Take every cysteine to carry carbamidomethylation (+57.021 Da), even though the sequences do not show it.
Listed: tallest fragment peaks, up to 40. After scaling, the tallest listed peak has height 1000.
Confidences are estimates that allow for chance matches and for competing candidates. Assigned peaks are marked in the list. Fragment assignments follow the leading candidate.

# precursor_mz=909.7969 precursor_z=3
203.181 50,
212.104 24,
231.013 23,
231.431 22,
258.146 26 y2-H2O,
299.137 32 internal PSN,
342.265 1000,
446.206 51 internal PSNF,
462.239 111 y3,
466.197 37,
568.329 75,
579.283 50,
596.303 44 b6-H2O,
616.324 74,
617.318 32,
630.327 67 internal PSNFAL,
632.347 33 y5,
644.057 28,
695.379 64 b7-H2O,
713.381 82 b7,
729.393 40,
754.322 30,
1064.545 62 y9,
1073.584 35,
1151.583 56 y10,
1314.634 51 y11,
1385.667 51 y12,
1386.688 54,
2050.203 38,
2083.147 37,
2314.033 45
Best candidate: QDVGTLVPSNFALAYSGLDFAVWEK, probability 0.90
Monoisotopic mass: 2726.3592 Da; Share of listed intensity explained: 30%; From protein: Alpha-amylase 1 (AMY1, Q8VZ56); Position in protein: 398-422

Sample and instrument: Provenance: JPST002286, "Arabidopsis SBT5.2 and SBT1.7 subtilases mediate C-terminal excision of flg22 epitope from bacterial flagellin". Apoplastic fluid or o-chlorophenol-extracted culture medium proteins (or gel pieces) reduced with TCEP, alkylated, Lys-C/trypsin digested, C18 desalted; flagellin digests extracted without trypsin. Nano-LC C18, Q Exactive DDA, HCD top10. Experimental condition: organism: Arabidopsis thaliana; strain: Columbia; material: submerged culture medium; genotype: wild type; medium: B5 liquid medium with 1% sucrose; extract: Lys-C/trypsin digest. The enzyme used for digestion was trypsin. The instrument in this experiment was Q Exactive; ions were fragmented by HCD.